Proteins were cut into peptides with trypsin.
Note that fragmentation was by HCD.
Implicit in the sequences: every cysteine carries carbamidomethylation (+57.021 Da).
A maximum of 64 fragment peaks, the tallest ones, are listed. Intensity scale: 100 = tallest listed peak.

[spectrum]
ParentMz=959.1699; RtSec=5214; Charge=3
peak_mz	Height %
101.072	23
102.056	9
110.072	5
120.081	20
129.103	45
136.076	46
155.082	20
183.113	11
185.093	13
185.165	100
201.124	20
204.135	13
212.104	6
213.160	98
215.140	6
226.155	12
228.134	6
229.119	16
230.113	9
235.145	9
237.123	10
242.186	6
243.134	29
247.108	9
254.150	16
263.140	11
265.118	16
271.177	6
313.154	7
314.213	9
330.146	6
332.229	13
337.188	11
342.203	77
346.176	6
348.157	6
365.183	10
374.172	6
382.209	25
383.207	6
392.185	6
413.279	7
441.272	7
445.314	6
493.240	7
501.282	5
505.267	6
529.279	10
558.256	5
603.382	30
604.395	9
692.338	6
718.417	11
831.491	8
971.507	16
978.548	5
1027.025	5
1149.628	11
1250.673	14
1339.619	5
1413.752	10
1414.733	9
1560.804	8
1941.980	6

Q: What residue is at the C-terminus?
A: Lysine (K)

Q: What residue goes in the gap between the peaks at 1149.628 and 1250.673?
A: The two peaks differ by 101.045; this matches threonine (T), residue mass 101.048.

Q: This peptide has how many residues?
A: Residues: 26.

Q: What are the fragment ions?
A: immonium Q at 101.07; immonium E at 102.06; immonium F at 120.08; y1-H2O+ at 129.10; immonium Y at 136.08; int(PG) at 155.08; a2+ at 185.17; int(EV-CO) at 201.12; y2+ at 204.14; int(TQ-H2O) at 212.10; b2+ at 213.16; int(TL) at 215.14; int(VQ) at 228.13; int(EV) at 229.12; int(TQ) at 230.11; int(VY-CO) at 235.15; int(YT-CO) at 237.12; int(LK) at 242.19; int(LE) at 243.13; int(YT-H2O) at 247.11; int(PGV) at 254.15; int(VY) at 263.14; int(YT) at 265.12; y3+ at 332.23; b3+ at 342.20; int(EVY-H2O) at 374.17; int(QPGV) at 382.21; int(EVY) at 392.19; a4+ at 413.28; b4+ at 441.27; y4+ at 445.31; int(LEVY) at 505.27; int(PGVQF) at 529.28; y6+ at 603.38; int(PGVQFY) at 692.34; y7+ at 718.42; y8+ at 831.49; y18++ at 971.51; y19-NH3++ at 1027.03; y11+ at 1149.63; y12+ at 1250.67; y13+ at 1413.75; y14+ at 1560.80

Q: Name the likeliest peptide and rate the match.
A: {"VLEVYTTQPGVQFYTGNFLDGTLKGK": "99%"}

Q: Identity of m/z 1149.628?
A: The peak at m/z 1149.628 comes from y11+, that is, the last 11 residues (GNFLDGTLKGK), charge 1+.

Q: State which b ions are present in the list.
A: b2, b3 and b4.